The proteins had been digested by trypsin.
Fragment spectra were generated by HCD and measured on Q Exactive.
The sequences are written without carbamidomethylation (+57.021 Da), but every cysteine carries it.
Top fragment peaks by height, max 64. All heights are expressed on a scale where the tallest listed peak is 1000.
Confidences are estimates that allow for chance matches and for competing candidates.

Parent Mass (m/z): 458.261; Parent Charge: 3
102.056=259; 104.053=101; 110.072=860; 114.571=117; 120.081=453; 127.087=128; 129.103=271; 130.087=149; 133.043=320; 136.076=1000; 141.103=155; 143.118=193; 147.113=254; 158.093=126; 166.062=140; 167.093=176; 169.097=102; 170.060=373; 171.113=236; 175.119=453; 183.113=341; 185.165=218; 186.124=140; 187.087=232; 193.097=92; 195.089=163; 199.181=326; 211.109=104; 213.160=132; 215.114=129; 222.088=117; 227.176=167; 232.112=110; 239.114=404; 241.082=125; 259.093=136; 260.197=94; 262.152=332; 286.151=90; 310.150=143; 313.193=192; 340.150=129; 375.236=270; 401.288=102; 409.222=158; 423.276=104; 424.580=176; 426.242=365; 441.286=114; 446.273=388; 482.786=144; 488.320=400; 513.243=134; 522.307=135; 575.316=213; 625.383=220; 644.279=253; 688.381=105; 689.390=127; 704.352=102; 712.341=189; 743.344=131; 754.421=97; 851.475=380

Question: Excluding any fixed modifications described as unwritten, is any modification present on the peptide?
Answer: The answer is no.

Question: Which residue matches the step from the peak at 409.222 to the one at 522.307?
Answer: For a gap of 113.085, the match is leucine or isoleucine (L/I), with residue mass 113.084.

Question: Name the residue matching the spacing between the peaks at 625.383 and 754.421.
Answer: The residue mass of glutamate (E) is 129.043, which matches the gap of 129.038.

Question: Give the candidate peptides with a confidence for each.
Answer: {"THAVLPEHSLLR": "near certain, 99%"}

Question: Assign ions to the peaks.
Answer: 110.072: imm H | 175.119: y1 | 239.114: b2 | 488.320: y4 | 851.475: y7 | 426.242: y7^2 | 102.056: imm E | 625.383: y5 | 313.193: y5^2 | 424.580: y11^3 | 409.222: b4 | 482.786: y8^2 | 310.150: b3 | 522.307: b5 | 158.093: y1-NH3 | 401.288: y3 | 754.421: y6